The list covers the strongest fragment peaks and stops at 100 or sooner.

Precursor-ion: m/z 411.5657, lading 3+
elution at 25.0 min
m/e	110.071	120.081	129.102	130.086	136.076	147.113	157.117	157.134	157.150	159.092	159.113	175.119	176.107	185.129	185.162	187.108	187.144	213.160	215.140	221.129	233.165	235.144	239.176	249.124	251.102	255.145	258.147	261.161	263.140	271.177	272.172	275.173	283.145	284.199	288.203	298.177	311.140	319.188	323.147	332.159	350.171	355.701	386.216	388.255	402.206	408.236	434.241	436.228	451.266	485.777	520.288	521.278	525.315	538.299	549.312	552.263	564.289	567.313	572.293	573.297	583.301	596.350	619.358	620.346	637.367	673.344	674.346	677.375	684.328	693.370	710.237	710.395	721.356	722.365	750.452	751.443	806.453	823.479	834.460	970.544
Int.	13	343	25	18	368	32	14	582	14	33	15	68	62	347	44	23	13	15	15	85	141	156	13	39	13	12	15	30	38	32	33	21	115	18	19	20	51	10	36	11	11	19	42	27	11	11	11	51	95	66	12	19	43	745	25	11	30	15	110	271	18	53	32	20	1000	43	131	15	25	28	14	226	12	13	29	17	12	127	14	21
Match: VYFINAHLQK
ID confidence: 99%
Alternative assignments: nothing close
PTMs: none | Elemental formula: C59H89N15O14 | Error: +3.2 ppm | From protein: TPR domain protein (Celly_1384, F0RHU7)
Identified fragments:
136.076  Y immonium
120.081  F immonium
710.395  y6
235.144  a2
823.479  y7
485.777  y8²⁺
596.350  y5
436.228  int(INAH)
525.315  y4
263.140  b2
323.147  int(NAH)
147.113  y1
693.370  y6-NH3
388.255  y3
129.102  y1-H2O
275.173  y2
970.544  y8
355.701  y6²⁺
130.086  y1-NH3
258.147  y2-NH3
567.313  y9²⁺
110.071  H immonium
806.453  y7-NH3
Likely also present: ALVSYIR (2+, m/z 411.25): y1 175.119, b2 185.129, b3 284.199, y2 288.203, y3 451.266, y4 538.299, y5 637.367, y6 750.452

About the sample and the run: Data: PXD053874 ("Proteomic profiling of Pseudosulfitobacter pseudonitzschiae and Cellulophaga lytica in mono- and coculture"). The study's record names Cellulophaga lytica and Pseudosulfitobacter pseudonitzschiae. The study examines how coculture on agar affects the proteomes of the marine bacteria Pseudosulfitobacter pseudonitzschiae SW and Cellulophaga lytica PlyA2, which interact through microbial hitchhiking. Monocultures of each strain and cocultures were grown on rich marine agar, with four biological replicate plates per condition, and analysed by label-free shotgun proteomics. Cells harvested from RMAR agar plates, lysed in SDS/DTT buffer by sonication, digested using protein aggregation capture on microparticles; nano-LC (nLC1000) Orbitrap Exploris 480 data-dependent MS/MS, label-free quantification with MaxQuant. Recorded for this sample: material: cells from agar colonies; medium: RMAR agar (1.2% agar). Digestion of the proteins employed trypsin. MS2 spectra: HCD, acquired on Orbitrap Exploris 480.